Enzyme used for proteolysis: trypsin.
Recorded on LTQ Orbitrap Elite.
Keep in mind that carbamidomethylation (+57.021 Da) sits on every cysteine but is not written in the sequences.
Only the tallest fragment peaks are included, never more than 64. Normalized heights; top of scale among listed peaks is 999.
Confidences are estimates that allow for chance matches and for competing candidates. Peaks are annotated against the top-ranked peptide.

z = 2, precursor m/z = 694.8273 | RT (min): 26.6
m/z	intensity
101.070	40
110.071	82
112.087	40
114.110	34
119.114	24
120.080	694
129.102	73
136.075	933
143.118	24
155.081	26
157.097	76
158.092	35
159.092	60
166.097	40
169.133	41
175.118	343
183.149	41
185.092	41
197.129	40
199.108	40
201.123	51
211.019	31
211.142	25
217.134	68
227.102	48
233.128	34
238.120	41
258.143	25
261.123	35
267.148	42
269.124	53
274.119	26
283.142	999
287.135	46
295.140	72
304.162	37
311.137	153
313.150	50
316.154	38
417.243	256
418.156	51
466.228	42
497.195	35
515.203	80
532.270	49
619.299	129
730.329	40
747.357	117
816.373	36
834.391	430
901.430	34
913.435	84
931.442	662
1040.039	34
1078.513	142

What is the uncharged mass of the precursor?
1387.640 Da [(m/z − 1.00728) × 2].

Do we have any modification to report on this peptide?
None.

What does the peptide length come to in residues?
It has 11 residues.

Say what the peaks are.
175.12 y1, 304.16 y2, 417.24 y3, 532.27 y4, 619.30 y5, 747.36 y6, 834.39 y7, 931.44 y8, 466.23 y8^2+, 1078.51 y9, 311.14 b2, 158.09 y1-17, 287.14 y2-17, 730.33 y6-17, 816.37 y7-18, 913.44 y8-18, 283.14 a2, 157.10 internal PS-28, 185.09 internal PS, 267.15 internal FF-28, 295.14 internal FF, 313.15 internal PSQ, 418.16 internal SQSD, 515.20 internal PSQSD, 101.07 immonium Q, 112.09 immonium R-17, 120.08 immonium F, 136.08 immonium Y

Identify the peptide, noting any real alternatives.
{"YFFPSQSDLER": "99%"}

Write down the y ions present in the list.
y1, y2, y3, y4, y5, y6, y7, y8 and y9.